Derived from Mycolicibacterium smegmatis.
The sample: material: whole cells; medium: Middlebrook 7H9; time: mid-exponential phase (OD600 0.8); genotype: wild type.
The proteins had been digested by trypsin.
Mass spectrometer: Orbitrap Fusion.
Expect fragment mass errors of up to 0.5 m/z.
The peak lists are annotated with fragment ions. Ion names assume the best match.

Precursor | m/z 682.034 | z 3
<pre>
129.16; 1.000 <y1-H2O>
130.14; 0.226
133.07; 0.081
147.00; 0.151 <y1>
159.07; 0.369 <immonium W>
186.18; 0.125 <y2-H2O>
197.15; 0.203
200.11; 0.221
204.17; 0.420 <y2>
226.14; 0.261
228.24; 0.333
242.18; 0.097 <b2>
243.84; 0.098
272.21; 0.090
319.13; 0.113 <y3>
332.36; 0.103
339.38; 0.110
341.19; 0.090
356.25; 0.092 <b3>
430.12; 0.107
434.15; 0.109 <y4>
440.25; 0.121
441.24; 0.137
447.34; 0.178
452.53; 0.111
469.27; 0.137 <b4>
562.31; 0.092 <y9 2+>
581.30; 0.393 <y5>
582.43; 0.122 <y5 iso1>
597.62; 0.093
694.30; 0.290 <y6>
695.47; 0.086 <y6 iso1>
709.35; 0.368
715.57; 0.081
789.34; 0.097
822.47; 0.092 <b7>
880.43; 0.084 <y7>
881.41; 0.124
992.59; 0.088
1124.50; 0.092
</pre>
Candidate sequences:
1. KINIKPQVDQWIFDDGK (firm)
Modified residues: none | Share of listed intensity explained: 52% | Bonds covered: 12 of 16 | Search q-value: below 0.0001 | Protein: Adenosylhomocysteinase (ahcY, A4ZHR8) | Residues: 371-387 | Measured neutral mass: 2043.080 Da | Order not fixed by the main ion series: K1-I2, K5-Q7, D9-Q10